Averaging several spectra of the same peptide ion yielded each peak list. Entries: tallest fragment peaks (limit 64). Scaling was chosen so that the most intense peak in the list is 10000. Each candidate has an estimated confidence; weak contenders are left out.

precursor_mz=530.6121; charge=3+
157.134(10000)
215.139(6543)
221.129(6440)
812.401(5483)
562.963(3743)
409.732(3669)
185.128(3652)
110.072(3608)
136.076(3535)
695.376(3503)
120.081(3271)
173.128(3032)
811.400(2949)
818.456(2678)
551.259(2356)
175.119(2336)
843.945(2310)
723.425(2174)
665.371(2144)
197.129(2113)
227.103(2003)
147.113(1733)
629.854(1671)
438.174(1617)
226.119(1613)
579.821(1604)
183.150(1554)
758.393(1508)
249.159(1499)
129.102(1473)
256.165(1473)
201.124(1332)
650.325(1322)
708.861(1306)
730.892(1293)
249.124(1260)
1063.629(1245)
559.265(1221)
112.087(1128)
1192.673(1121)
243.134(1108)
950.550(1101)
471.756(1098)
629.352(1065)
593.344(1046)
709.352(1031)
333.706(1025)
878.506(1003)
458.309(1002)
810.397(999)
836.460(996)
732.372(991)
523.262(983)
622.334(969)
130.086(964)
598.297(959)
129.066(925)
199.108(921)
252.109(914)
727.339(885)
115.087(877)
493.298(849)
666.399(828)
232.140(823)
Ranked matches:
  EMHELNIGHAIIGR - 90%
Modifications: none; Molecular formula: C68H112N22O20S; Intensity explained: 16%; Bond coverage: 10 of 13; Order not shown by the fragments: N6-I7, H9-A10
Fragment matches:
110.072	immonium H
112.087	immonium R-NH3
175.119	y1
232.140	y2
333.706	y6²⁺
458.309	y4
665.371	y12²⁺
666.399	y6
723.425	y7
730.892	y13²⁺
950.550	y9
1063.629	y10
1192.673	y11

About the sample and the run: Sample from Escherichia coli. Fragmentation = HCD.